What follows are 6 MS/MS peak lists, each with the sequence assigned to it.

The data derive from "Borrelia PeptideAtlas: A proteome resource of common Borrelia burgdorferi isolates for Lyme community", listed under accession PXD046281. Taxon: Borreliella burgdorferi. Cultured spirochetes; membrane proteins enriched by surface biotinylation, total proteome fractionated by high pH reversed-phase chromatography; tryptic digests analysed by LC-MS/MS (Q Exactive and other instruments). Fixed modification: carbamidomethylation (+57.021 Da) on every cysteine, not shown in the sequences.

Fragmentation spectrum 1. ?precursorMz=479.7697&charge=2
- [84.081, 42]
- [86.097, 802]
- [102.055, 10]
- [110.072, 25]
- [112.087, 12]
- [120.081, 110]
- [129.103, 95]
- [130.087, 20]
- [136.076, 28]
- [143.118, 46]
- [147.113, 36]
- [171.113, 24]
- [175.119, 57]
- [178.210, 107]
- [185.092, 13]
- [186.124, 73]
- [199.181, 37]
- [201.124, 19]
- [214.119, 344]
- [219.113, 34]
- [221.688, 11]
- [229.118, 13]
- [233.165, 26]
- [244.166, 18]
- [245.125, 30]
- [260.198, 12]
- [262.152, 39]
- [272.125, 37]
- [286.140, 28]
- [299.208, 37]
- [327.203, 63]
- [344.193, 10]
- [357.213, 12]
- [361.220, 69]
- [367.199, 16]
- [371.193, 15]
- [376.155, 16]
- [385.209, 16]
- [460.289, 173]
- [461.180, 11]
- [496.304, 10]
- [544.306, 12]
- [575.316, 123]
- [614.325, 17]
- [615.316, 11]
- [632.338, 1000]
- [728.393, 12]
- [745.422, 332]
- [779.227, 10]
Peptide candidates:
  (ac)-GLIGDVVSR at M+1, fairly confident, 90%
Modified residues: acetylation on the N-terminus | Stretches of unproven order: G1-L2
Interpreted peaks:
- [84.081, 42] (?)
- [86.097, 802] (imm(L/I))
- [102.055, 10] (?)
- [110.072, 25] (?)
- [112.087, 12] (imm(R-NH3))
- [120.081, 110] (?)
- [129.103, 95] (?)
- [130.087, 20] (?)
- [136.076, 28] (?)
- [143.118, 46] (int. IG-CO)
- [147.113, 36] (?)
- [171.113, 24] (int. IG)
- [175.119, 57] (y1)
- [178.210, 107] (?)
- [185.092, 13] (?)
- [186.124, 73] (?)
- [199.181, 37] (?)
- [201.124, 19] (?)
- [214.119, 344] (?)
- [219.113, 34] (?)
- [221.688, 11] (?)
- [229.118, 13] (?)
- [233.165, 26] (?)
- [244.166, 18] (?)
- [245.125, 30] (y2-NH3)
- [260.198, 12] (?)
- [262.152, 39] (y2)
- [272.125, 37] (int. GDV)
- [286.140, 28] (int. IGD)
- [299.208, 37] (?)
- [327.203, 63] (?)
- [344.193, 10] (y3-NH3)
- [357.213, 12] (?)
- [361.220, 69] (y3)
- [367.199, 16] (?)
- [371.193, 15] (int. GDVV)
- [376.155, 16] (?)
- [385.209, 16] (int. IGDV)
- [460.289, 173] (y4)
- [461.180, 11] (?)
- [496.304, 10] (?)
- [544.306, 12] (?)
- [575.316, 123] (y5)
- [614.325, 17] (y6-H2O)
- [615.316, 11] (y6-NH3)
- [632.338, 1000] (y6)
- [728.393, 12] (y7-NH3)
- [745.422, 332] (y7)
- [779.227, 10] (?)

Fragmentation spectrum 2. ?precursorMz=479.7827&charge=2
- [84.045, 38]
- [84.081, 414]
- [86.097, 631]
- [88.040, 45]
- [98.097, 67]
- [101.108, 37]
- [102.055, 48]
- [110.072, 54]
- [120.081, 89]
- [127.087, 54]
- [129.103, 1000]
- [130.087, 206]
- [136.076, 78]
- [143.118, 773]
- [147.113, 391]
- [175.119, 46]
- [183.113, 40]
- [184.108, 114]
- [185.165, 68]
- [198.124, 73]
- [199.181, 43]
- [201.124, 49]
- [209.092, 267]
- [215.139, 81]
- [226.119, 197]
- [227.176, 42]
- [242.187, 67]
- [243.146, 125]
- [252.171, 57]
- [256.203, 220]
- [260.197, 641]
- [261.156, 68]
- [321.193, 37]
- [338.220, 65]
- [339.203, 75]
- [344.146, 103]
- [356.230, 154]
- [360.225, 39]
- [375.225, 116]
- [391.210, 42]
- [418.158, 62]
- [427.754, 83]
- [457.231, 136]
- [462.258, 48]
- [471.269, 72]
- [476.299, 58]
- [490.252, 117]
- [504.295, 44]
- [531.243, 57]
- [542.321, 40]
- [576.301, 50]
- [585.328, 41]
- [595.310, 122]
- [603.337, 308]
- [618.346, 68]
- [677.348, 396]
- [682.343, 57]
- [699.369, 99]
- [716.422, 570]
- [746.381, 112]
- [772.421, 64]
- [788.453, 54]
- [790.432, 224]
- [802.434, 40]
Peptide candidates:
  NKLLN(deam)DLK, confident, 99%
Modified residues: deamidation on N5 | Precursor error: +1.4 ppm | Stretches of unproven order: N1-K2
Interpreted peaks:
- [84.045, 38] (?)
- [84.081, 414] (imm(K-NH3))
- [86.097, 631] (imm(L/I))
- [88.040, 45] (imm(D))
- [98.097, 67] (?)
- [101.108, 37] (imm(K))
- [102.055, 48] (?)
- [110.072, 54] (?)
- [120.081, 89] (?)
- [127.087, 54] (?)
- [129.103, 1000] (y1-H2O)
- [130.087, 206] (y1-NH3)
- [136.076, 78] (?)
- [143.118, 773] (?)
- [147.113, 391] (y1)
- [175.119, 46] (?)
- [183.113, 40] (?)
- [184.108, 114] (?)
- [185.165, 68] (?)
- [198.124, 73] (?)
- [199.181, 43] (?)
- [201.124, 49] (?)
- [209.092, 267] (?)
- [215.139, 81] (?)
- [226.119, 197] (b2-NH3)
- [227.176, 42] (?)
- [242.187, 67] (y2-H2O)
- [243.146, 125] (b2)
- [252.171, 57] (?)
- [256.203, 220] (?)
- [260.197, 641] (y2)
- [261.156, 68] (?)
- [321.193, 37] (?)
- [338.220, 65] (b3-H2O)
- [339.203, 75] (b3-NH3)
- [344.146, 103] (int. LN(deam)D)
- [356.230, 154] (b3)
- [360.225, 39] (?)
- [375.225, 116] (y3)
- [391.210, 42] (?)
- [418.158, 62] (?)
- [427.754, 83] (?)
- [457.231, 136] (int. LLN(deam)D)
- [462.258, 48] (?)
- [471.269, 72] (prec-NH3 2+)
- [476.299, 58] (?)
- [490.252, 117] (y4)
- [504.295, 44] (?)
- [531.243, 57] (?)
- [542.321, 40] (?)
- [576.301, 50] (?)
- [585.328, 41] (y5-H2O)
- [595.310, 122] (?)
- [603.337, 308] (y5)
- [618.346, 68] (?)
- [677.348, 396] (?)
- [682.343, 57] (b6-NH3)
- [699.369, 99] (b6)
- [716.422, 570] (y6)
- [746.381, 112] (?)
- [772.421, 64] (?)
- [788.453, 54] (?)
- [790.432, 224] (?)
- [802.434, 40] (?)

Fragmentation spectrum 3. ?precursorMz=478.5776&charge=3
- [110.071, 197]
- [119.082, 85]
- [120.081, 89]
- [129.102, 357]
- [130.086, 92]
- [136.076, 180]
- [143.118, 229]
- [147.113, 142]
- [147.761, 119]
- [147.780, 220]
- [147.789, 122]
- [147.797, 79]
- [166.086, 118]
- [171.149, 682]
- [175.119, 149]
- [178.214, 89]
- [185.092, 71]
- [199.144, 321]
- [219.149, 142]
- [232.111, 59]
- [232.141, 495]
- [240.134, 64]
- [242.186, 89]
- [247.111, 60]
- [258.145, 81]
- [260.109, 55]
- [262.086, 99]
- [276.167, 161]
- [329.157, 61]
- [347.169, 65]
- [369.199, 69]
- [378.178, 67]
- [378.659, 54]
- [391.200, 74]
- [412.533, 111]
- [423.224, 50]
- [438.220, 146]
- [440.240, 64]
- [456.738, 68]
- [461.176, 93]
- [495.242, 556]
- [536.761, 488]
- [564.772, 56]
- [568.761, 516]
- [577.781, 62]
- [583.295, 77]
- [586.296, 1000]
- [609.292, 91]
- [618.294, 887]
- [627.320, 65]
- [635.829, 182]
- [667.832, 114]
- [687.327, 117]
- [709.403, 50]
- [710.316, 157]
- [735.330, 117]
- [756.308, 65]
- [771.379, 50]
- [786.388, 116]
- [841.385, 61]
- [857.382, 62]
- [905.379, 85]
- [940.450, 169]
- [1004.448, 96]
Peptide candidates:
  VVVM(ox)NSTSPRDGR, confident, 99%
Modified residues: oxidation on M4 | Precursor error: +1.2 ppm | Stretches of unproven order: S6-R10
Interpreted peaks:
- [110.071, 197] (?)
- [119.082, 85] (?)
- [120.081, 89] (?)
- [129.102, 357] (?)
- [130.086, 92] (?)
- [136.076, 180] (?)
- [143.118, 229] (?)
- [147.113, 142] (?)
- [147.761, 119] (?)
- [147.780, 220] (?)
- [147.789, 122] (?)
- [147.797, 79] (?)
- [166.086, 118] (?)
- [171.149, 682] (a2)
- [175.119, 149] (y1)
- [178.214, 89] (?)
- [185.092, 71] (int. SP)
- [199.144, 321] (b2)
- [219.149, 142] (?)
- [232.111, 59] (?)
- [232.141, 495] (y2)
- [240.134, 64] (?)
- [242.186, 89] (?)
- [247.111, 60] (int. VM(ox))
- [258.145, 81] (?)
- [260.109, 55] (?)
- [262.086, 99] (int. M(ox)N)
- [276.167, 161] (?)
- [329.157, 61] (y3-H2O)
- [347.169, 65] (y3)
- [369.199, 69] (?)
- [378.178, 67] (?)
- [378.659, 54] (?)
- [391.200, 74] (?)
- [412.533, 111] (y11 3+)
- [423.224, 50] (?)
- [438.220, 146] (y8 2+)
- [440.240, 64] (?)
- [456.738, 68] (?)
- [461.176, 93] (?)
- [495.242, 556] (y9 2+)
- [536.761, 488] (y10-CH4SO 2+)
- [564.772, 56] (?)
- [568.761, 516] (y10 2+)
- [577.781, 62] (?)
- [583.295, 77] (y5-NH3)
- [586.296, 1000] (y11-CH4SO 2+)
- [609.292, 91] (y11-H2O 2+)
- [618.294, 887] (y11 2+)
- [627.320, 65] (?)
- [635.829, 182] (y12-CH4SO 2+)
- [667.832, 114] (y12 2+)
- [687.327, 117] (?)
- [709.403, 50] (?)
- [710.316, 157] (?)
- [735.330, 117] (?)
- [756.308, 65] (?)
- [771.379, 50] (y7-NH3)
- [786.388, 116] (?)
- [841.385, 61] (?)
- [857.382, 62] (?)
- [905.379, 85] (?)
- [940.450, 169] (?)
- [1004.448, 96] (?)

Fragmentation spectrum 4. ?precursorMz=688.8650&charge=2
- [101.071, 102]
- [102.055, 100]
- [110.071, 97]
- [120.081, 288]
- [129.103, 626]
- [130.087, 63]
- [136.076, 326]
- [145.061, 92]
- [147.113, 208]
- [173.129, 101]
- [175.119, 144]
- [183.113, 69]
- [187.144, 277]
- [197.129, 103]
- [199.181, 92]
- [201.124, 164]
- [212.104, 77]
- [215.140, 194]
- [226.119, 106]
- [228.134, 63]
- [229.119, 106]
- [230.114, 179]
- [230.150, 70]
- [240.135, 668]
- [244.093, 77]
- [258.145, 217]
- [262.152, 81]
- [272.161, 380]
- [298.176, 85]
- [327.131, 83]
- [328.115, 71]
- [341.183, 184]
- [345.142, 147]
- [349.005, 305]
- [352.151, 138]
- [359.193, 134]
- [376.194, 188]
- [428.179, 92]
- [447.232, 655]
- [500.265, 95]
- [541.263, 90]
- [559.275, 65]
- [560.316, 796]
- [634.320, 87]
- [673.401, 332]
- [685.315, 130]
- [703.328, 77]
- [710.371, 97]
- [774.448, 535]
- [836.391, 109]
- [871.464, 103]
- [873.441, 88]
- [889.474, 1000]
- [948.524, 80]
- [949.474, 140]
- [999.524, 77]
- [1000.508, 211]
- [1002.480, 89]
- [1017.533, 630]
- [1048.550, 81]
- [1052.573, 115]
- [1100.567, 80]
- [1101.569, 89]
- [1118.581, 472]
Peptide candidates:
  (ac)-TLTQDTIIANSR at M+2, fairly confident, 90%
Modified residues: acetylation on the N-terminus | Stretches of unproven order: T1-L2
Interpreted peaks:
- [101.071, 102] (imm(Q))
- [102.055, 100] (?)
- [110.071, 97] (?)
- [120.081, 288] (?)
- [129.103, 626] (?)
- [130.087, 63] (?)
- [136.076, 326] (?)
- [145.061, 92] (?)
- [147.113, 208] (?)
- [173.129, 101] (?)
- [175.119, 144] (y1)
- [183.113, 69] (?)
- [187.144, 277] (int. LT-CO)
- [197.129, 103] (int. LT-H2O)
- [199.181, 92] (?)
- [201.124, 164] (?)
- [212.104, 77] (int. TQ-H2O)
- [215.140, 194] (int. LT)
- [226.119, 106] (?)
- [228.134, 63] (?)
- [229.119, 106] (?)
- [230.114, 179] (int. TQ)
- [230.150, 70] (?)
- [240.135, 668] (?)
- [244.093, 77] (int. QD)
- [258.145, 217] (?)
- [262.152, 81] (y2)
- [272.161, 380] (?)
- [298.176, 85] (?)
- [327.131, 83] (int. TQD-H2O)
- [328.115, 71] (?)
- [341.183, 184] (?)
- [345.142, 147] (int. TQD)
- [349.005, 305] (?)
- [352.151, 138] (?)
- [359.193, 134] (?)
- [376.194, 188] (y3)
- [428.179, 92] (?)
- [447.232, 655] (y4)
- [500.265, 95] (y9-H2O 2+)
- [541.263, 90] (?)
- [559.275, 65] (?)
- [560.316, 796] (y5)
- [634.320, 87] (?)
- [673.401, 332] (y6)
- [685.315, 130] (?)
- [703.328, 77] (?)
- [710.371, 97] (?)
- [774.448, 535] (y7)
- [836.391, 109] (?)
- [871.464, 103] (y8-H2O)
- [873.441, 88] (?)
- [889.474, 1000] (y8)
- [948.524, 80] (?)
- [949.474, 140] (?)
- [999.524, 77] (?)
- [1000.508, 211] (y9-NH3)
- [1002.480, 89] (?)
- [1017.533, 630] (y9)
- [1048.550, 81] (?)
- [1052.573, 115] (?)
- [1100.567, 80] (y10-H2O)
- [1101.569, 89] (y10-H2O isotope)
- [1118.581, 472] (y10)

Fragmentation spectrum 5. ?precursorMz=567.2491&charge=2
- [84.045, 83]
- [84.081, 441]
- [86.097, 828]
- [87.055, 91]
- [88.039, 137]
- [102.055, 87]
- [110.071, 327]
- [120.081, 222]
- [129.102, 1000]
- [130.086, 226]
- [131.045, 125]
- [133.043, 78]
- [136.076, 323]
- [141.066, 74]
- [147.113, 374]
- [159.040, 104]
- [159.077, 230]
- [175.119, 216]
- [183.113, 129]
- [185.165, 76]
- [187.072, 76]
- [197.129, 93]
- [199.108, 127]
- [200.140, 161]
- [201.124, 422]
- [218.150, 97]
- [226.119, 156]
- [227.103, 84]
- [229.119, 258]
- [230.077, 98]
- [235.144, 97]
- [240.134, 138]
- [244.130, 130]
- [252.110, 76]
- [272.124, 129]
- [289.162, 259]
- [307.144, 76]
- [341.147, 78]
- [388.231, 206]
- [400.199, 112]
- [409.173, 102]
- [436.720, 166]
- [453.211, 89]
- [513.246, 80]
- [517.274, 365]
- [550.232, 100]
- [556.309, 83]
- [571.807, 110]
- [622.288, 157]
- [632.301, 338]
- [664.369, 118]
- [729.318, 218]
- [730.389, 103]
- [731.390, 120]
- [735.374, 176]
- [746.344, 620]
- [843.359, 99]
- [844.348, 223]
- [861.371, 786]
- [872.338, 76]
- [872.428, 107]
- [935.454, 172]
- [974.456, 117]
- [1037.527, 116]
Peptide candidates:
  (ac)-DLDNDEVNR at M+2, fairly confident, 90%
Modified residues: acetylation on the N-terminus | Stretches of unproven order: none
Interpreted peaks:
- [84.045, 83] (imm(E-H2O))
- [84.081, 441] (?)
- [86.097, 828] (imm(L/I))
- [87.055, 91] (imm(N))
- [88.039, 137] (imm(D))
- [102.055, 87] (imm(E))
- [110.071, 327] (?)
- [120.081, 222] (?)
- [129.102, 1000] (?)
- [130.086, 226] (?)
- [131.045, 125] (?)
- [133.043, 78] (?)
- [136.076, 323] (?)
- [141.066, 74] (?)
- [147.113, 374] (?)
- [159.040, 104] (?)
- [159.077, 230] (?)
- [175.119, 216] (y1)
- [183.113, 129] (?)
- [185.165, 76] (?)
- [187.072, 76] (?)
- [197.129, 93] (?)
- [199.108, 127] (?)
- [200.140, 161] (?)
- [201.124, 422] (?)
- [218.150, 97] (?)
- [226.119, 156] (?)
- [227.103, 84] (?)
- [229.119, 258] (?)
- [230.077, 98] (?)
- [235.144, 97] (?)
- [240.134, 138] (?)
- [244.130, 130] (?)
- [252.110, 76] (?)
- [272.124, 129] (?)
- [289.162, 259] (y2)
- [307.144, 76] (?)
- [341.147, 78] (?)
- [388.231, 206] (y3)
- [400.199, 112] (?)
- [409.173, 102] (?)
- [436.720, 166] (?)
- [453.211, 89] (?)
- [513.246, 80] (?)
- [517.274, 365] (y4)
- [550.232, 100] (?)
- [556.309, 83] (?)
- [571.807, 110] (?)
- [622.288, 157] (?)
- [632.301, 338] (y5)
- [664.369, 118] (?)
- [729.318, 218] (y6-NH3)
- [730.389, 103] (?)
- [731.390, 120] (?)
- [735.374, 176] (?)
- [746.344, 620] (y6)
- [843.359, 99] (?)
- [844.348, 223] (y7-NH3)
- [861.371, 786] (y7)
- [872.338, 76] (?)
- [872.428, 107] (?)
- [935.454, 172] (?)
- [974.456, 117] (y8)
- [1037.527, 116] (?)

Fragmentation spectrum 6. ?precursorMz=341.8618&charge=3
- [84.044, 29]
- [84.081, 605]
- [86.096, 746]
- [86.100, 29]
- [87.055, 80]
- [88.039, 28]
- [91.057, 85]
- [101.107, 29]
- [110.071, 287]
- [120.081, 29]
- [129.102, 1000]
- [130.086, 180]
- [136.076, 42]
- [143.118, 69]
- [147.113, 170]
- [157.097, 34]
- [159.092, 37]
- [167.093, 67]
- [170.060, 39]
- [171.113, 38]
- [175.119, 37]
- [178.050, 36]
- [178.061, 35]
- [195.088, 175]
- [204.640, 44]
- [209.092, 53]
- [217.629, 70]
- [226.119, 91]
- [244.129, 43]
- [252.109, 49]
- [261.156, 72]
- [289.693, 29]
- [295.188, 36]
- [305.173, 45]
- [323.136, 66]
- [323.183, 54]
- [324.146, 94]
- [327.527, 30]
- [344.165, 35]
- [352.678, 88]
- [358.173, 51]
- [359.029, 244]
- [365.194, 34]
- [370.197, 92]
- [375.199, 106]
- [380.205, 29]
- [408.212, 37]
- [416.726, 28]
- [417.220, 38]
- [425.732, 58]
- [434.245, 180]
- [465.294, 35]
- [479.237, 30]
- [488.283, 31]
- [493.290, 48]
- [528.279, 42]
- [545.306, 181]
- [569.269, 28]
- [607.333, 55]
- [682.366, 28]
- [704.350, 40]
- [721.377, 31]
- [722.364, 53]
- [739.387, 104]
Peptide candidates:
  (ac)-LKGHGINNK at M+1, fairly confident, 90%
Modified residues: acetylation on the N-terminus | Stretches of unproven order: none
Interpreted peaks:
- [84.044, 29] (?)
- [84.081, 605] (imm(K-NH3))
- [86.096, 746] (imm(L/I))
- [86.100, 29] (?)
- [87.055, 80] (imm(N))
- [88.039, 28] (?)
- [91.057, 85] (?)
- [101.107, 29] (imm(K))
- [110.071, 287] (imm(H))
- [120.081, 29] (?)
- [129.102, 1000] (y1-H2O)
- [130.086, 180] (y1-NH3)
- [136.076, 42] (?)
- [143.118, 69] (?)
- [147.113, 170] (y1)
- [157.097, 34] (?)
- [159.092, 37] (?)
- [167.093, 67] (?)
- [170.060, 39] (?)
- [171.113, 38] (b3 2+)
- [175.119, 37] (?)
- [178.050, 36] (?)
- [178.061, 35] (?)
- [195.088, 175] (?)
- [204.640, 44] (?)
- [209.092, 53] (?)
- [217.629, 70] (?)
- [226.119, 91] (?)
- [244.129, 43] (y2-NH3)
- [252.109, 49] (int. GHG)
- [261.156, 72] (y2)
- [289.693, 29] (?)
- [295.188, 36] (?)
- [305.173, 45] (?)
- [323.136, 66] (?)
- [323.183, 54] (int. KGH)
- [324.146, 94] (?)
- [327.527, 30] (?)
- [344.165, 35] (?)
- [352.678, 88] (?)
- [358.173, 51] (y3-NH3)
- [359.029, 244] (?)
- [365.194, 34] (int. GHGI)
- [370.197, 92] (y7 2+)
- [375.199, 106] (y3)
- [380.205, 29] (int. KGHG)
- [408.212, 37] (?)
- [416.726, 28] (?)
- [417.220, 38] (?)
- [425.732, 58] (y8-NH3 2+)
- [434.245, 180] (y8 2+)
- [465.294, 35] (?)
- [479.237, 30] (?)
- [488.283, 31] (y4)
- [493.290, 48] (?)
- [528.279, 42] (y5-NH3)
- [545.306, 181] (y5)
- [569.269, 28] (?)
- [607.333, 55] (?)
- [682.366, 28] (y6)
- [704.350, 40] (?)
- [721.377, 31] (?)
- [722.364, 53] (y7-NH3)
- [739.387, 104] (y7)